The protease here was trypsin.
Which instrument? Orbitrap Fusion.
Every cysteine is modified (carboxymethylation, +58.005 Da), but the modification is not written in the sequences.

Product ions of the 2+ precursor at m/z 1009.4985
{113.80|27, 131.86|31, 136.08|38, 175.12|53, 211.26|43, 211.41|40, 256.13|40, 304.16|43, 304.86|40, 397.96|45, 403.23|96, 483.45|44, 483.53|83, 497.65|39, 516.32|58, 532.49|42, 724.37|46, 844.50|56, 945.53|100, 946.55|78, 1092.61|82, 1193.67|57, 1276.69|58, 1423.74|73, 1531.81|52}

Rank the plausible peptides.
* SSVQEFM(+15.99)TFTSQLIVER | 0.99

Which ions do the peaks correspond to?
y(1) (175.12); y(2) (304.16); y(3) (403.23); y(4) (516.32); y(7) (844.50); y(8) (945.53); y(9) (1092.61); y(10) (1193.67); y(11)-CH4SO (1276.69); b(3)-H2O (256.13)

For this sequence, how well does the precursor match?
The m/z should be 1009.4986 in theory, so the error is -0.1 ppm.